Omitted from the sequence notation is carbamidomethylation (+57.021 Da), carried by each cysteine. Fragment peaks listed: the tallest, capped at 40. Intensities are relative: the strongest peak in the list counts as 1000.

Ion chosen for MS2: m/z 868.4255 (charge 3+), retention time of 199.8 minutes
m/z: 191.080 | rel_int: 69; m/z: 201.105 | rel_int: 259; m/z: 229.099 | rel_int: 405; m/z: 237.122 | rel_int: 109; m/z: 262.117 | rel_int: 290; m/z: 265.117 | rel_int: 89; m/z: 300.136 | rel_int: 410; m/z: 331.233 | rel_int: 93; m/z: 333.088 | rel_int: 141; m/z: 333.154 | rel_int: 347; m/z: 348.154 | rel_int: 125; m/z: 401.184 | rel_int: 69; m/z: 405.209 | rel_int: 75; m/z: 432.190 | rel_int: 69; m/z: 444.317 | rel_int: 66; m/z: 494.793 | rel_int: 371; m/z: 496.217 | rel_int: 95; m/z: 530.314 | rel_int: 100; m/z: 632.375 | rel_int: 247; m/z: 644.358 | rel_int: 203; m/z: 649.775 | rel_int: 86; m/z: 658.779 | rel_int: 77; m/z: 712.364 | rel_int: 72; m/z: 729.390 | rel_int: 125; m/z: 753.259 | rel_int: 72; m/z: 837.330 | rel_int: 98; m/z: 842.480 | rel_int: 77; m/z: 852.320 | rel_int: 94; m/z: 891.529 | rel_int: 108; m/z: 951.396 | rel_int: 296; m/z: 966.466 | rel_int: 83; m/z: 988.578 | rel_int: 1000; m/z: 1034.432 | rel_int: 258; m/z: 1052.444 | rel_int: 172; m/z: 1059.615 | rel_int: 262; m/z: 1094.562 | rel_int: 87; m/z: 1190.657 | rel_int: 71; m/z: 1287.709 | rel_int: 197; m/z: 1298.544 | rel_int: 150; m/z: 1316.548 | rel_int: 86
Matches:
- [+43.0058]-ECPEGHVVTYTPMAPGNYLIAIK | 99%
Chemical formula: C116H179N29O35S2; Monoisotopic mass: 2602.2560 Da; Mass error: -0.5 ppm; Cleavages seen: 12 of 22; Source protein: Filamin-C (FLNC, Q14315); Protein's organism: Homo sapiens; Measured neutral mass: 2602.255 Da; Residues whose order the peaks leave open: E1-C2, P3-H6, Y10-T11, G16-L19, A21-K23
Fragment annotation: 331.233 -> y3, 444.317 -> y4, 891.529 -> y8, 988.578 -> y9, 494.793 -> y9++, 1059.615 -> y10, 530.314 -> y10++, 1190.657 -> y11, 1287.709 -> y12, 644.358 -> y12++, 333.088 -> b2, 753.259 -> b6, 852.320 -> b7, 951.396 -> b8, 1052.444 -> b9, 1316.548 -> b11, 658.779 -> b11++, 1034.432 -> b9-H2O, 1298.544 -> b11-H2O, 649.775 -> b11-H2O++, 201.105 -> int. PM-CO, 229.099 -> int. PM, 237.122 -> int. TY-CO, 265.117 -> int. TY, 300.136 -> int. PMA, 401.184 -> int. TPMA, 432.190 -> int. PGNY

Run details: In terms of species, the sample is from Homo sapiens. Sample conditions: material: glioblastoma cell line cells. Acquired with HCD fragmentation.